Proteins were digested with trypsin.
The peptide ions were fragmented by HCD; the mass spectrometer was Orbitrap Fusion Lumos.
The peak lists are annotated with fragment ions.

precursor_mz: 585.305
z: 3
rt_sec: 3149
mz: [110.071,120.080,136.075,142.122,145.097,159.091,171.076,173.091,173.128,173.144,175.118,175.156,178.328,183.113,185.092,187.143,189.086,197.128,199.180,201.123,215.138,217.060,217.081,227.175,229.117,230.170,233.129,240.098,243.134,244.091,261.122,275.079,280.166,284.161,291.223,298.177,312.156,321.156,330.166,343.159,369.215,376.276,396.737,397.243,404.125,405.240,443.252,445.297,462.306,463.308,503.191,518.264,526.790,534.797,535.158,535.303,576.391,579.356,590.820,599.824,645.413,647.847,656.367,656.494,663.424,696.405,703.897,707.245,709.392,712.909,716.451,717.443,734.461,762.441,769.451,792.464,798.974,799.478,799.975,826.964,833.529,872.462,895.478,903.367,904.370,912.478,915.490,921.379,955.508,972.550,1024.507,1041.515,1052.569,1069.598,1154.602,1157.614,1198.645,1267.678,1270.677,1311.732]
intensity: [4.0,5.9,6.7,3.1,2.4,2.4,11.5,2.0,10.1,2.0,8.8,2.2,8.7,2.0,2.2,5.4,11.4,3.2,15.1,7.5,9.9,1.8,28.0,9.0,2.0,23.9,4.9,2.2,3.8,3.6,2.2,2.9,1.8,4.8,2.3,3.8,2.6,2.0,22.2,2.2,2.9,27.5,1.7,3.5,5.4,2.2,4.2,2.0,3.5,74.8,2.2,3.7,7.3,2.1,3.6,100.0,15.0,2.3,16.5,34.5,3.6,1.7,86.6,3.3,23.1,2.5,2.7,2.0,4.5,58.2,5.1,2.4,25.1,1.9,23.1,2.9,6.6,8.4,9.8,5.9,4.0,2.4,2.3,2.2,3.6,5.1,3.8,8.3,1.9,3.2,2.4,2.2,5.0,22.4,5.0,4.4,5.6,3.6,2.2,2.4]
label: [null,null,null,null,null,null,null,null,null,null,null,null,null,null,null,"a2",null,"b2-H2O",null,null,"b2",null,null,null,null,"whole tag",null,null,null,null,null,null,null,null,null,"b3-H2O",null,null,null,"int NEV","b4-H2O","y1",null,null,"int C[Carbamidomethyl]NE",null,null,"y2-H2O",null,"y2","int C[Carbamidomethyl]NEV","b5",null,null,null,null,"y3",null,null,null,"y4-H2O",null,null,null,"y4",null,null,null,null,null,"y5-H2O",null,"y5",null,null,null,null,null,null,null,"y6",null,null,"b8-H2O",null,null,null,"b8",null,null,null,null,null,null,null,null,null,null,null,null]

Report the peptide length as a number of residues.
It has 14 residues.

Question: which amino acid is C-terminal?
Residue: lysine (K).

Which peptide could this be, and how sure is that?
LTTAMC[Carbamidomethyl]NEVASLSK[TMT6plex]
Estimated confidence: confident